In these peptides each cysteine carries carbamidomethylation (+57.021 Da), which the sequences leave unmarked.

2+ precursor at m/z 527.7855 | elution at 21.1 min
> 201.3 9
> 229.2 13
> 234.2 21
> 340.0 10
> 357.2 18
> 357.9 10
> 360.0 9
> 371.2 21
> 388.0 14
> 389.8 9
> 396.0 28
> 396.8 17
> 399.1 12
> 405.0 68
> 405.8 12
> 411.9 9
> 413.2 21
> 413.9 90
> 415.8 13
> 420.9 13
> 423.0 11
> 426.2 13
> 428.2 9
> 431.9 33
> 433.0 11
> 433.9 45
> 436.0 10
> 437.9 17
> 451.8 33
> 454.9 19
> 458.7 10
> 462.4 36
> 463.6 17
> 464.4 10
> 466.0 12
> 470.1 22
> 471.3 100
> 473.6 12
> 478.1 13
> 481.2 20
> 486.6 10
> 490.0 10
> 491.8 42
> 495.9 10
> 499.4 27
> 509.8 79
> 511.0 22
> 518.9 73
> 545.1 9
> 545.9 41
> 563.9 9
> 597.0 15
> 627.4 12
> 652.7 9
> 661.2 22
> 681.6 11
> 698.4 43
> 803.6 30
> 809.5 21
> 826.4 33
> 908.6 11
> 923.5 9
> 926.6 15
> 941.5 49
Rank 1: IDQAQKHSK (99%)
PTMs: none | Intensity explained: 36% | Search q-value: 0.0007 | From protein: Troponin T, fast skeletal muscle (TNNT3, A0ABM5FL80) | Position in protein: 218-226 | Species: Pogona vitticeps | Order not shown by the fragments: none
Fragment annotation:
> 201.3 9 (none)
> 229.2 13 (b2)
> 234.2 21 (y2)
> 340.0 10 (none)
> 357.2 18 (b3)
> 357.9 10 (none)
> 360.0 9 (none)
> 371.2 21 (y3)
> 388.0 14 (none)
> 389.8 9 (none)
> 396.0 28 (none)
> 396.8 17 (none)
> 399.1 12 (none)
> 405.0 68 (none)
> 405.8 12 (none)
> 411.9 9 (none)
> 413.2 21 (none)
> 413.9 90 (y7 2+)
> 415.8 13 (none)
> 420.9 13 (none)
> 423.0 11 (none)
> 426.2 13 (none)
> 428.2 9 (b4)
> 431.9 33 (none)
> 433.0 11 (none)
> 433.9 45 (none)
> 436.0 10 (none)
> 437.9 17 (none)
> 451.8 33 (none)
> 454.9 19 (none)
> 458.7 10 (none)
> 462.4 36 (none)
> 463.6 17 (none)
> 464.4 10 (none)
> 466.0 12 (none)
> 470.1 22 (none)
> 471.3 100 (y8 2+)
> 473.6 12 (none)
> 478.1 13 (none)
> 481.2 20 (none)
> 486.6 10 (none)
> 490.0 10 (none)
> 491.8 42 (none)
> 495.9 10 (none)
> 499.4 27 (y4)
> 509.8 79 (none)
> 511.0 22 (none)
> 518.9 73 (precursor-H2O 2+)
> 545.1 9 (none)
> 545.9 41 (none)
> 563.9 9 (none)
> 597.0 15 (none)
> 627.4 12 (y5)
> 652.7 9 (none)
> 661.2 22 (none)
> 681.6 11 (none)
> 698.4 43 (y6)
> 803.6 30 (none)
> 809.5 21 (none)
> 826.4 33 (y7)
> 908.6 11 (b8)
> 923.5 9 (y8-H2O)
> 926.6 15 (none)
> 941.5 49 (y8)

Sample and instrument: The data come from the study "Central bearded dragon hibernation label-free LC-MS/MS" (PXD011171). Source organism: Pogona vitticeps. The proteins underwent trypsin digestion. What were the spectra measured on? Orbitrap Fusion Lumos. The fragment scans are low resolution (about ±0.5 m/z).